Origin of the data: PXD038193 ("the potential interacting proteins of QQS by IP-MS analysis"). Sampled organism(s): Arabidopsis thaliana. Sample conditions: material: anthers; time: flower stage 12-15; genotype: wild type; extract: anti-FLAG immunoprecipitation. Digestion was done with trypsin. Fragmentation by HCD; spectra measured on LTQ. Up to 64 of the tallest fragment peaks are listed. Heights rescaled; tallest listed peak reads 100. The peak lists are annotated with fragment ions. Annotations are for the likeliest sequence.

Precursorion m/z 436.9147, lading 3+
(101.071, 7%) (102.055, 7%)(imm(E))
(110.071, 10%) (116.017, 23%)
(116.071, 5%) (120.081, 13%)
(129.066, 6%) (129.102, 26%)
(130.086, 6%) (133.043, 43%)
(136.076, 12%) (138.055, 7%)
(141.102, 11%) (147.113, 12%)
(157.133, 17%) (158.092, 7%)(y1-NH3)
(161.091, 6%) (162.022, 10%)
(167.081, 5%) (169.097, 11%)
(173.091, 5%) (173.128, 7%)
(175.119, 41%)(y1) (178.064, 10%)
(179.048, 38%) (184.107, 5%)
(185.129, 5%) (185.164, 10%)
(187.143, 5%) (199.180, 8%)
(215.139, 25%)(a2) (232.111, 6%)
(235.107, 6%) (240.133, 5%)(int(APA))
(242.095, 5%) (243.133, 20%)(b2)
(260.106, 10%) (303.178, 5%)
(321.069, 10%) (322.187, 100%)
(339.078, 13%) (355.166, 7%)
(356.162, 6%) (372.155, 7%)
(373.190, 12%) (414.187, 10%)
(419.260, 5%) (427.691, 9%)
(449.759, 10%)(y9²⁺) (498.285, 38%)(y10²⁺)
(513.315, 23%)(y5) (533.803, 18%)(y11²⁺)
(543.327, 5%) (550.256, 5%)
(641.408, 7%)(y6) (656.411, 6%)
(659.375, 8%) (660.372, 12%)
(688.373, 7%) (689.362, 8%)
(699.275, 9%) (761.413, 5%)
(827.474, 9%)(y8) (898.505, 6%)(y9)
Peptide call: IEAPAGEKPAAVR
Posterior probability: 0.99
Elemental formula: C57H97N17O18
Theoretical neutral mass: 1307.7197 Da
Explained intensity: 27%
Cleavages seen: 7 of 12
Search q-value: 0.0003
Order taken from the database: I1-E2, G6-E7, P9-V12